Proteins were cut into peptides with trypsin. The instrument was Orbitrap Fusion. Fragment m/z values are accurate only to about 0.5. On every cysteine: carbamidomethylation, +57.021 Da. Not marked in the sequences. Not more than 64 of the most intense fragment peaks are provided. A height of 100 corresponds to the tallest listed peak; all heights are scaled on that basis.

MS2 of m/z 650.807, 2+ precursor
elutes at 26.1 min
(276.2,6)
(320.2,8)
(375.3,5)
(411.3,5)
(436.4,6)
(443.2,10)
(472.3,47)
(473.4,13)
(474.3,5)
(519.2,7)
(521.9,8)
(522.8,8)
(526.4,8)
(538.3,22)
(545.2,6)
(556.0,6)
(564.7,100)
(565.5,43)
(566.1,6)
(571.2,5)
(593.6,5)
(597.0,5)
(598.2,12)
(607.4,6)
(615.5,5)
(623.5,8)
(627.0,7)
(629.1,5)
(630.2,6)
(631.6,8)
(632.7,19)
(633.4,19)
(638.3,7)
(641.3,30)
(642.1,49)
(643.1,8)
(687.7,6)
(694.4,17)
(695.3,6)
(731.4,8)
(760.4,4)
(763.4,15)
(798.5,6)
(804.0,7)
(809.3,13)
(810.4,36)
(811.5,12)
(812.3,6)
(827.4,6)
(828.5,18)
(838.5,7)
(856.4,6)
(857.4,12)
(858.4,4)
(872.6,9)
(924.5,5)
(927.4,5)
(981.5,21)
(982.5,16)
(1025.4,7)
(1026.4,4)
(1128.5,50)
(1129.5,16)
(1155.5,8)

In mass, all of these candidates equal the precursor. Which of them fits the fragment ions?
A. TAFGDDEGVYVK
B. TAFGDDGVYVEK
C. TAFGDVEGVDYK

B fits best. Per candidate, the matched b and y ions number 9 for A, 13 for B and 6 for C.

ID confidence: 0.99
Matched peaks:
564.7  y10²⁺
1128.5  y10
642.1  precursor-H2O²⁺
538.3  y4
981.5  y9
694.4  y6
1129.5  y10+i
982.5  y9+i
763.4  b8
809.3  y7
320.2  b3
1025.4  b10
607.4  b6
276.2  y2
695.3  y6+i
375.3  y3
924.5  y8
1026.4  b10+i